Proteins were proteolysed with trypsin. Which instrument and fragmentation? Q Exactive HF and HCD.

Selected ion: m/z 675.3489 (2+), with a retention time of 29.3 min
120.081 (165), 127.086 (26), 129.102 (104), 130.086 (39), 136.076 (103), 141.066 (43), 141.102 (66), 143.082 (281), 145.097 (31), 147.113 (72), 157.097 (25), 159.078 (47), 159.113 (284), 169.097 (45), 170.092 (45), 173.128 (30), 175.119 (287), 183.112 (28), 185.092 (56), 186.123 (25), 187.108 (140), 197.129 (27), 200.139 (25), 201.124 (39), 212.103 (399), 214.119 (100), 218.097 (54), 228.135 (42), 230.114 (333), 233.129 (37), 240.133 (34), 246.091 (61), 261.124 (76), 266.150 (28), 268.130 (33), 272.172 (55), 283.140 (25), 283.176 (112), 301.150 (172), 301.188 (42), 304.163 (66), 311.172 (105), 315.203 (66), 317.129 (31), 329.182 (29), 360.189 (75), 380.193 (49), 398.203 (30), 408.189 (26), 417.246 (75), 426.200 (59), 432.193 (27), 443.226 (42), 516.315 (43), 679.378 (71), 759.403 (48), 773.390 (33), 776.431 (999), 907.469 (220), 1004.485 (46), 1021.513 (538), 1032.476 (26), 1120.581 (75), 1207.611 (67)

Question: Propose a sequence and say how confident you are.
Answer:
1. AASVNMPYVIER, 99%

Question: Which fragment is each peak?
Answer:
175.119: y1+
304.163: y2+
417.246: y3+
516.315: y4+
679.378: y5+
776.431: y6+
907.469: y7+
1021.513: y8+
1120.581: y9+
1207.611: y10+
143.082: b2+
230.114: b3+
329.182: b4+
443.226: b5+
759.403: y6-NH3+
1004.485: y8-NH3+
212.103: b3-H2O+
311.172: b4-H2O+
426.200: b5-NH3+
301.188: a4+
141.066: AS-H2O internal
159.078: AS internal
159.113: SV-CO internal
169.097: SV-H2O internal
186.123: VN-CO internal
187.108: SV internal
214.119: VN internal
218.097: NM-CO internal
233.129: PY-CO internal
246.091: NM internal
261.124: PY internal
283.140: SVN-H2O internal
301.150: SVN internal
360.189: PYV internal
432.193: SVNM internal
136.076: immonium Y

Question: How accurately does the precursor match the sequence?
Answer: The error is +1.7 ppm relative to the theoretical m/z of 675.3477.

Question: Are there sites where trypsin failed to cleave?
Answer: None were missed.